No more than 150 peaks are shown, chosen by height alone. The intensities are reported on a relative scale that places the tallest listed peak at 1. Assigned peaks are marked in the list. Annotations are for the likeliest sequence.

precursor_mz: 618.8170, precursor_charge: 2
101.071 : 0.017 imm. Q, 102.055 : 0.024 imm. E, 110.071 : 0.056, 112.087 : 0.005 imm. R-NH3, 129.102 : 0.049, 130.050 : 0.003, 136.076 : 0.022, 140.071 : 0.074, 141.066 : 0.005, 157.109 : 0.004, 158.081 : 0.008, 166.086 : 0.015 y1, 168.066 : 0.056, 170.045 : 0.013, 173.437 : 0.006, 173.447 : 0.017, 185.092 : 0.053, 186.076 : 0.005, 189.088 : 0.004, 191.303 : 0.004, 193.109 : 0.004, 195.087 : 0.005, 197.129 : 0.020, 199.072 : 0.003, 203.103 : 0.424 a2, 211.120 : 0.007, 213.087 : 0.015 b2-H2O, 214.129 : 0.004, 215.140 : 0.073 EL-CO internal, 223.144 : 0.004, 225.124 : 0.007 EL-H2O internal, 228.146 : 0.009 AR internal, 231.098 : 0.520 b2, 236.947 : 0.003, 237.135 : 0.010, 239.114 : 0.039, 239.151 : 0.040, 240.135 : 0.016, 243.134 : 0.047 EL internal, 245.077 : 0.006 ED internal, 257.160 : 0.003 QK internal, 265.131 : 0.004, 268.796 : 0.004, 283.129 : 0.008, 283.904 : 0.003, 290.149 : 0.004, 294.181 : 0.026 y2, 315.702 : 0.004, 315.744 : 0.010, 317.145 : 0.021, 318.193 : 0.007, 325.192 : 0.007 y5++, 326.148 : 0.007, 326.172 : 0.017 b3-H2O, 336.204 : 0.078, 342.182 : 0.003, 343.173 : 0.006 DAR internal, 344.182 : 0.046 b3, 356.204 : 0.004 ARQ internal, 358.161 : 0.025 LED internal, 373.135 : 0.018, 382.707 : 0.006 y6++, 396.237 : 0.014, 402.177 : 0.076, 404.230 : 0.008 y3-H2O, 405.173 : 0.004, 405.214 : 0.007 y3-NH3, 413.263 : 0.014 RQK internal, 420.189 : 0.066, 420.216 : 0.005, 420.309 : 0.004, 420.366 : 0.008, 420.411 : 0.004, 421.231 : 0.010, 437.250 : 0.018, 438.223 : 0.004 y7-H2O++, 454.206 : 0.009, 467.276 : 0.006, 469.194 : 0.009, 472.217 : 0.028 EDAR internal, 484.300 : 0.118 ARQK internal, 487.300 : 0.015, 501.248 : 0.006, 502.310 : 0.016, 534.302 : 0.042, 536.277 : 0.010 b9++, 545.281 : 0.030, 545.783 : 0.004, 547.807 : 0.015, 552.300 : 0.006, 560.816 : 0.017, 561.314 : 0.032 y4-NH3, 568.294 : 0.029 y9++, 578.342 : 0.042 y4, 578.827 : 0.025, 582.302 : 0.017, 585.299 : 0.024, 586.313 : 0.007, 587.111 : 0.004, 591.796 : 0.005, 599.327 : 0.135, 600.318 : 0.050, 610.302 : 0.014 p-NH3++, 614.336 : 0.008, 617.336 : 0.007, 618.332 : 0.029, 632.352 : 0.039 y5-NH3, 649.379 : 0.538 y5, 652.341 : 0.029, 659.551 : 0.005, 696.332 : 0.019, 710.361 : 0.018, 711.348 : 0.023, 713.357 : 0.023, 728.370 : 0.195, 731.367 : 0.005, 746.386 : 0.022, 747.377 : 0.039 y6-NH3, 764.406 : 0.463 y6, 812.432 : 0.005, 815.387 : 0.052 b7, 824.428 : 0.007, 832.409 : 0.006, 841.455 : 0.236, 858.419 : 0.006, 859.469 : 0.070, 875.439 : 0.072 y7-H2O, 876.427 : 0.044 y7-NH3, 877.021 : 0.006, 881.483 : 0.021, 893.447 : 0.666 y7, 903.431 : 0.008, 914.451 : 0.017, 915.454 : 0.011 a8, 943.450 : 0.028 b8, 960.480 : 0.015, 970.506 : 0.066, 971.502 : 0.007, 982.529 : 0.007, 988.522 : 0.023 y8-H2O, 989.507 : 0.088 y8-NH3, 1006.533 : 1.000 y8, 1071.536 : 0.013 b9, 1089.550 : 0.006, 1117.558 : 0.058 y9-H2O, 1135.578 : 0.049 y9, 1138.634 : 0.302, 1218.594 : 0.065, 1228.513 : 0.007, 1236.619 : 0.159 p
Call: TELEDARQKF (prob. 0.99)
PTMs: none; Elemental formula: C53H85N15O19; Calculated mass: 1235.6146 Da; Mass error: +3.9 ppm; Backbone bonds with an ion: 9 of 9; Organism: Homo sapiens; Observed mass: 1235.619 Da; Order not shown by the fragments: none

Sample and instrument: Sample origin: Homo sapiens. The peptides went into the measurement without being digested by a protease. Mass spectrometer used: Orbitrap Fusion.